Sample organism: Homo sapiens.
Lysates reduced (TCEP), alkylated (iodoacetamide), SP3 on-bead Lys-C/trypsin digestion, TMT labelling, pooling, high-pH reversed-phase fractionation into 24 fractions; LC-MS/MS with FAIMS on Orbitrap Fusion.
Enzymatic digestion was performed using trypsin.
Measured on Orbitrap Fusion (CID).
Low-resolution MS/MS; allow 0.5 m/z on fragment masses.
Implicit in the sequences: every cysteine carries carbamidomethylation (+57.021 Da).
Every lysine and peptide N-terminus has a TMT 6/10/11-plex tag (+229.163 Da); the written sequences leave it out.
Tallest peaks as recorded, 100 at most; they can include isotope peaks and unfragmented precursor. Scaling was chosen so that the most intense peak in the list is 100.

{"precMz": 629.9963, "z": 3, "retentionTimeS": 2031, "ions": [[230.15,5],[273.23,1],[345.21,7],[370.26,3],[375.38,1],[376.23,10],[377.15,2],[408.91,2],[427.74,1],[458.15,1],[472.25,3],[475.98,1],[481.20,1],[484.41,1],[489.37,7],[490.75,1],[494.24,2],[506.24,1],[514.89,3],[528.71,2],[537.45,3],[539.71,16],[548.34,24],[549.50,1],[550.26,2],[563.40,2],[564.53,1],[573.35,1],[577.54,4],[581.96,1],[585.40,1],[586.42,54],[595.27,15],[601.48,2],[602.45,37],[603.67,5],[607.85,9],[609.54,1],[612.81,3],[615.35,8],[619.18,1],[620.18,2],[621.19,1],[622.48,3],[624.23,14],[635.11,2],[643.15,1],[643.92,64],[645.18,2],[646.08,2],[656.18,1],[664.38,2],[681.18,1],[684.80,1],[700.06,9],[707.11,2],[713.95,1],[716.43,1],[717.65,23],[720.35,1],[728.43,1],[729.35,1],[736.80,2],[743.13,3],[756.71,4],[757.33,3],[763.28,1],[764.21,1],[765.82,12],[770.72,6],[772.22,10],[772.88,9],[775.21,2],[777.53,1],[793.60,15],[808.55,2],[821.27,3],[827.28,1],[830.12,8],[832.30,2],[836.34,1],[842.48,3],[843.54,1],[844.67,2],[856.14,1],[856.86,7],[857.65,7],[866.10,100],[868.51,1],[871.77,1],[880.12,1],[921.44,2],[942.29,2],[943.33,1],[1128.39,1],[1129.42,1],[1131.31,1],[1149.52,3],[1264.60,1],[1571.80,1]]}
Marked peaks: nothing assigned
Proposed peptides: no peptide assigned
Observed mass: 1886.967 Da